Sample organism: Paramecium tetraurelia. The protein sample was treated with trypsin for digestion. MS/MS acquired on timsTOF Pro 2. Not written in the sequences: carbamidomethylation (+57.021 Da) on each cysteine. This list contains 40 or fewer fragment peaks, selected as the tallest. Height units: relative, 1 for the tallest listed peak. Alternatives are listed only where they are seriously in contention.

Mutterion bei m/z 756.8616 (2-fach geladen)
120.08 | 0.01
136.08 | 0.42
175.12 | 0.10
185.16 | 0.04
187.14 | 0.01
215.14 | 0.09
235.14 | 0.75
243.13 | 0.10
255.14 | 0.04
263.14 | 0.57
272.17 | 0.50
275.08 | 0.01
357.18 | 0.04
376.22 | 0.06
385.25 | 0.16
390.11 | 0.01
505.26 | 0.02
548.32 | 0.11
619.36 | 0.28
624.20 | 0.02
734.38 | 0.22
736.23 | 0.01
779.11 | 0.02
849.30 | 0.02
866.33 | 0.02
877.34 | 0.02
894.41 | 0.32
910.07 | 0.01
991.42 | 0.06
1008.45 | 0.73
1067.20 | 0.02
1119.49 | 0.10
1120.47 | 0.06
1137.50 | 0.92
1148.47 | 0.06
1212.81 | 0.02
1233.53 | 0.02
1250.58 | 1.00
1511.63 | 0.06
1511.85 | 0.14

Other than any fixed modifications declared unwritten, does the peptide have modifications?
Nope.

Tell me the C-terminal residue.
Arginine (R)

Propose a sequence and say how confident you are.
- YVIENCDAYIPR (very high)

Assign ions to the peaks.
ion	m/z
imm(Y)	136.08
y1	175.12
int IE-CO	215.14
a2	235.14
int IE	243.13
y2-NH3	255.14
b2	263.14
y2	272.17
int NC	275.08
int IEN	357.18
b3	376.22
y3	385.25
int NCD	390.11
b4	505.26
y4	548.32
y5	619.36
y6	734.38
b7-NH3	877.34
y7	894.41
y8-NH3	991.42
y8	1008.45
y9-H2O	1119.49
y9-NH3	1120.47
y9	1137.50
y10	1250.58

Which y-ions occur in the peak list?
y1, y2, y3, y4, y5, y6, y7, y8, y9 and y10.

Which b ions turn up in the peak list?
b2, b3 and b4.

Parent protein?
DUF6815 domain-containing protein (GSPATT00015466001, A0DC22), residues 61 to 72 (not unique: other genes encoding it, 1).

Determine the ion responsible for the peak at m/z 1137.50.
The signal at m/z 1137.50 is annotated y9: the last 9 residues (ENCDAYIPR), charge 1+.